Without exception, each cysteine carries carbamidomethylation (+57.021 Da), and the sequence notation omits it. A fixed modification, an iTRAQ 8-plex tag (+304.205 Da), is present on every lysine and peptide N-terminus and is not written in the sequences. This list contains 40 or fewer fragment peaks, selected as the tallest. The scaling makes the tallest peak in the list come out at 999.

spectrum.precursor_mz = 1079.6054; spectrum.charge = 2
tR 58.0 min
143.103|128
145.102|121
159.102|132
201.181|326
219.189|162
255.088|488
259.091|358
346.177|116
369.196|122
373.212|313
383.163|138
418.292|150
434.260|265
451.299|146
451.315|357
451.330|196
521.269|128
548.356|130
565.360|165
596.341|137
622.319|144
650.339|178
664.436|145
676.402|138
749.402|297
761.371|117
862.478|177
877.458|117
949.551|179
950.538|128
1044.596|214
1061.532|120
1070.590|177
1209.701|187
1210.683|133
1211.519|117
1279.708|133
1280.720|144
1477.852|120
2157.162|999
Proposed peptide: ESEVLSLFATIVNK [0.99]
Formula: C84[13C]14H164N22[15N]2O29
Calculated monoisotopic mass: 2157.2506 Da
Precursor error: -25.2 ppm
Intensity explained: 24%
Backbone bonds with an ion: 8 of 13
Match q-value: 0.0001
Precursor neutral mass: 2157.196 Da
What each peak is:
434.260 → b_1
451.315 → y_1
565.360 → y_2
650.339 → b_3
664.436 → y_3
749.402 → b_4
862.478 → b_5
1044.596 → b_7-H2O
1280.720 → b_9

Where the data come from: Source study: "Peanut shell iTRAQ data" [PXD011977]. The sample was taken from Arachis hypogaea. Recorded for this sample: run type: fraction series; material: shell; extract: high-pH reversed-phase peptide fraction; itraq channels: mixed treatment conditions. The proteins underwent trypsin digestion. The spectra were recorded on TripleTOF 5600.